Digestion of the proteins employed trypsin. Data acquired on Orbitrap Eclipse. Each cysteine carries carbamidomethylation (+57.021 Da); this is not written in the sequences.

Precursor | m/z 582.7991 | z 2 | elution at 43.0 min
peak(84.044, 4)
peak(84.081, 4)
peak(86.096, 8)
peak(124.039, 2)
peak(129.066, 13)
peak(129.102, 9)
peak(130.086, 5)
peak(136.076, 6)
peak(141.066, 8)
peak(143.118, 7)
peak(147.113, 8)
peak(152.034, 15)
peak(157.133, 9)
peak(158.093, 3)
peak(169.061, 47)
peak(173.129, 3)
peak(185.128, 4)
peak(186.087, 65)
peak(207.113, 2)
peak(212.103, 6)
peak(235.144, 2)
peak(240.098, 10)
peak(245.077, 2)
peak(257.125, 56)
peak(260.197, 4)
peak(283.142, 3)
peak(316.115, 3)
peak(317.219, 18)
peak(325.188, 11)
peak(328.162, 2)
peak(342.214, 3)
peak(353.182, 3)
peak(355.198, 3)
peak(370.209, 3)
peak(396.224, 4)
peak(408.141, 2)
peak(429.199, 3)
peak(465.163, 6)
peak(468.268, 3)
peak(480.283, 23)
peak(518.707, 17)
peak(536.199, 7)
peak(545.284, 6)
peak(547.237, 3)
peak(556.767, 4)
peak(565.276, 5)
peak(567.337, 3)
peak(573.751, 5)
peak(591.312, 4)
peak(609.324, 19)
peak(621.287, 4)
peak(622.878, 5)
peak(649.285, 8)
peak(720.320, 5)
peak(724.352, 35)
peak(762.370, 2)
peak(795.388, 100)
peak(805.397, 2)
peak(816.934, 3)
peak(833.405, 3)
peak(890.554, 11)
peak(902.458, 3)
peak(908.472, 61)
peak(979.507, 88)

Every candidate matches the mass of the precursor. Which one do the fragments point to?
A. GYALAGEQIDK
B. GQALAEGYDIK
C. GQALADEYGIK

Answer: C
Ion matches (b and y): 1 for A, 9 for B and 12 for C.

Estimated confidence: secure, 99%
Labelled peaks:
| m/z | ion |
|---|---|
| 795.388 | y7 |
| 979.507 | y9 |
| 186.087 | b2 |
| 908.472 | y8 |
| 257.125 | b3 |
| 169.061 | b2-NH3 |
| 724.352 | y6 |
| 480.283 | y4 |
| 609.324 | y5 |
| 317.219 | y3 |
| 240.098 | b3-NH3 |
| 129.102 | y1-H2O |
| 157.133 | AL-CO internal |
| 86.096 | immonium L/I |
| 147.113 | y1 |
| 136.076 | immonium Y |
| 465.163 | DEYG internal |
| 545.284 | y10-H2O²⁺ |
| 130.086 | y1-NH3 |
| 185.128 | AL internal |
| 84.044 | immonium E-H2O |
| 260.197 | y2 |
| 591.312 | y5-H2O |
| 84.081 | immonium K-NH3 |
| 342.214 | a4 |
| 370.209 | b4 |
| 158.093 | a2 |
| 316.115 | ADE internal |
| 429.199 | LADE internal |
| 353.182 | b4-NH3 |
| 408.141 | DEY internal |
| 245.077 | DE internal |